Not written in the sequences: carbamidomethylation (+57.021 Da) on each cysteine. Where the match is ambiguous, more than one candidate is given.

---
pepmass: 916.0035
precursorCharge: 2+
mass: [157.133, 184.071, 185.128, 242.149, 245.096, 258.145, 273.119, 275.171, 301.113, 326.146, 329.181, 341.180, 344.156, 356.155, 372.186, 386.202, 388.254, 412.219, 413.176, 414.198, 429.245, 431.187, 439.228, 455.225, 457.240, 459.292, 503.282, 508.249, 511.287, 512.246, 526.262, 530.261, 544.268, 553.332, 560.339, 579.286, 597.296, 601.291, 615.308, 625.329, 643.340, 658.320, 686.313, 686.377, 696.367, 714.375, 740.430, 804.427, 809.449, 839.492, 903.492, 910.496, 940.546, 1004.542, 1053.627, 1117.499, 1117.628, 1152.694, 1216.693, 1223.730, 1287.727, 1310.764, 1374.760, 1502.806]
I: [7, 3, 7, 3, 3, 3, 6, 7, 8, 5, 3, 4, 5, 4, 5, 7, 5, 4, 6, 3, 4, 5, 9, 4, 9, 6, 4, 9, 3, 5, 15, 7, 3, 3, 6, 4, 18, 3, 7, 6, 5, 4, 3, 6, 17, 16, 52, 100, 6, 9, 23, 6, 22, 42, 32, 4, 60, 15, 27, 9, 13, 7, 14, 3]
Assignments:
388.254 y(4)
459.292 y(5)
560.339 y(6)
1117.628 y(12)
1216.693 y(13)
1287.727 y(14)
1374.760 y(15)
544.268 b(5)
615.308 b(6)
714.375 b(7)
429.245 y(9)-NH3 2+
597.296 b(6)-H2O
696.367 b(7)-H2O
686.377 a(7)
242.149 internal AGL
258.145 internal SAV
329.181 internal NLT
Best match: ILDDSAVVGSSNLTAAGLK - 0.85
Elemental formula: C78H135N21O29
Intensity explained: 29%
Backbone bonds with an ion: 7 of 18
From protein: Helicase domain protein (NVIE_009160, A0A060HNJ9)
Neutral mass: 1829.992 Da
Termini: one end was not made by the enzyme
Order not fixed by the main ion series: I1-D4, V8-L13, A16-K19

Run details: Sampled organism(s): Nitrososphaera viennensis EN76. Conditions of this sample: strain: EN76; material: membrane fraction; medium: freshwater medium with ammonium chloride and pyruvate; setting: continuous bioreactor culture; extract: n-dodecyl-beta-D-maltoside solubilised membrane proteins, gel bands. The digesting enzyme was trypsin. Note that the instrument was Q Exactive HF. Fragment peaks have been charge-reduced to 1+ wherever their charge could be determined.